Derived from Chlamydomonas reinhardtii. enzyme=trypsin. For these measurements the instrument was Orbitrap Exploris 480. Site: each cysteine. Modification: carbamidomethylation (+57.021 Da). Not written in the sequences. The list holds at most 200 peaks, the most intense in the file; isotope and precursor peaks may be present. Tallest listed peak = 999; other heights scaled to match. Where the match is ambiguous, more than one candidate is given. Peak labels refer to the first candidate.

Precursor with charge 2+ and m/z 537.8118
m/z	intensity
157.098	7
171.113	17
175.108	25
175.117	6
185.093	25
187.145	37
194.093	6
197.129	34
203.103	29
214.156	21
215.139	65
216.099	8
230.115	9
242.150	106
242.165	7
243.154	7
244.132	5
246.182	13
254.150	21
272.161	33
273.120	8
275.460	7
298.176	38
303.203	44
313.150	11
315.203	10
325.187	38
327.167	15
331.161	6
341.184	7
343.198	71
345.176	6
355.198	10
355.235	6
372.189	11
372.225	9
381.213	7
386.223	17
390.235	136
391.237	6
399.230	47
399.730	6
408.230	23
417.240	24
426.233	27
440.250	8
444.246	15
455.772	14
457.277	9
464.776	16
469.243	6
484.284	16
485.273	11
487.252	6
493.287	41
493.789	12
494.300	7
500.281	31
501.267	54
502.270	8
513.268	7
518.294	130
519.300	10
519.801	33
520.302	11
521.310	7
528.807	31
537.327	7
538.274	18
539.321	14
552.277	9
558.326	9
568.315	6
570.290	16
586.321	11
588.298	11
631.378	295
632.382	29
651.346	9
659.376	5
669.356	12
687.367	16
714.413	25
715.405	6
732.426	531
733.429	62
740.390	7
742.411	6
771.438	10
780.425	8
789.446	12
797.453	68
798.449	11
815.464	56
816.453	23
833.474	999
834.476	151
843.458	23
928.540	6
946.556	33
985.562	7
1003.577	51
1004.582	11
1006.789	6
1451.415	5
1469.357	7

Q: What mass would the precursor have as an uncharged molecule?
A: 1073.609 Da. Working: subtract the proton mass 1.00728 from the m/z, then multiply by 2.

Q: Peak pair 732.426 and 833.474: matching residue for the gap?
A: Observed difference: 101.048. Matching residue: threonine (T). Residue mass: 101.048.

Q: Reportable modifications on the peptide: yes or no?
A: None to report.

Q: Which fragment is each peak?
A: 157.098: GV internal | 171.113: GI internal | 175.108: TT-CO internal | 185.093: TT-H2O internal | 187.145: IT-CO internal | 197.129: IT-H2O internal | 203.103: TT internal | 214.156: a3 | 215.139: IT internal | 216.099: QS internal | 242.150: b3 | 243.154: b3 isotope | 244.132: SGV internal | 246.182: y2 | 254.150: GIT-H2O internal | 272.161: GIT internal | 273.120: QSG internal | 303.203: y3 | 315.203: a4 | 325.187: b4-H2O | 343.198: b4 | 372.189: QSGV internal | 372.225: y4-H2O | 390.235: y4 | 391.237: y4 isotope | 417.240: y8²⁺ | 426.233: b5-H2O | 444.246: b5 | 464.776: y9-H2O²⁺ | 493.287: y10-H2O²⁺ | 493.789: y10-H2O²⁺ isotope | 500.281: y5-H2O | 501.267: y5-NH3 | 502.270: y5-NH3 isotope | 518.294: y5 | 519.300: y5 isotope | 528.807: prec-H2O²⁺ | 631.378: y6 | 632.382: y6 isotope | 714.413: y7-H2O | 715.405: y7-NH3 | 732.426: y7 | 733.429: y7 isotope | 815.464: y8-H2O | 816.453: y8-NH3 | 833.474: y8 | 834.476: y8 isotope | 928.540: y9-H2O | 946.556: y9 | 985.562: y10-H2O | 1003.577: y10 | 1004.582: y10 isotope

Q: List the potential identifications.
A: AGITTLQSGVK (99%)

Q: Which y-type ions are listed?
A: y2, y3, y4, y5, y6, y7, y8, y9 and y10.

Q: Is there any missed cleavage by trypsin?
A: Missed cleavages: none.